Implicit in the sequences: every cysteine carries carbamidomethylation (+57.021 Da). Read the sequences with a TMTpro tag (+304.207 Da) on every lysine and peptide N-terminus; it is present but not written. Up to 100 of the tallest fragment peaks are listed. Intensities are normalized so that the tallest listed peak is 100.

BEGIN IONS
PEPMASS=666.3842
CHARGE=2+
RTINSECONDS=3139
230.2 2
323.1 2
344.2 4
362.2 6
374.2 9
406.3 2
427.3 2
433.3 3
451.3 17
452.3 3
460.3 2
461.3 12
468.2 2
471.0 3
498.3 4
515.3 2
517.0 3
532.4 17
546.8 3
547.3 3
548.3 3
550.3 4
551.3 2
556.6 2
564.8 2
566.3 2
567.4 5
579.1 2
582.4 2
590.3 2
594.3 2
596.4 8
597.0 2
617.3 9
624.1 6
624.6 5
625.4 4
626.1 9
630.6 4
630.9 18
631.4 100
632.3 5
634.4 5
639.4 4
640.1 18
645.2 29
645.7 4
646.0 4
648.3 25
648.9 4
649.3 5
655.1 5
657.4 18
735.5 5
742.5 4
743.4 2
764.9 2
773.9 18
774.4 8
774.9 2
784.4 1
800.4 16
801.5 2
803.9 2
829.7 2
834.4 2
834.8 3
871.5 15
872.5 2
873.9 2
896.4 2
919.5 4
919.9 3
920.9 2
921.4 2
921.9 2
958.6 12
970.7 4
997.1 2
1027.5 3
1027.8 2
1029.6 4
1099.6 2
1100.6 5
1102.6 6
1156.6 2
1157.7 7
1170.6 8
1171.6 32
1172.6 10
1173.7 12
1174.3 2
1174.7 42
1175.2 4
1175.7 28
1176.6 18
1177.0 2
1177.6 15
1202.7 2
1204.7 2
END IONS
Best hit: GVAPISEAAGR
Match confidence: good
PTMs: only the fixed ones | Calculated monoisotopic mass: 1330.7530 Da | Explained intensity: 18% | Bonds covered: 8 of 10 | Protein match: DNA-directed RNA polymerase subunit beta' (rpoC, A0A291QEE4) | Location: 1037-1047 | Taxon: Streptomyces formicae | Observed mass: 1330.754 Da
Assigned peaks: [(362.2, "b1"), (374.2, "y4"), (433.3, "a2"), (461.3, "b2"), (532.4, "b3"), (657.4, "precursor-H2O++"), (742.5, "b5"), (743.4, "b5 M+1"), (800.4, "y8"), (801.5, "y8 M+1"), (871.5, "y9"), (872.5, "y9 M+1"), (958.6, "b7"), (970.7, "y10"), (1029.6, "b8"), (1100.6, "b9"), (1157.7, "b10")]

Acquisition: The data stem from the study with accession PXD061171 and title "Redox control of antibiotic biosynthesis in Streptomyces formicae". The material is from Streptomyces formicae. Experimental condition: material: whole-cell biomass; medium: SFM agar; time: 5 days growth. The digest was prepared with trypsin. Instrument and fragmentation method: Orbitrap Eclipse, CID. MS2 resolution: low (0.5 m/z tolerance).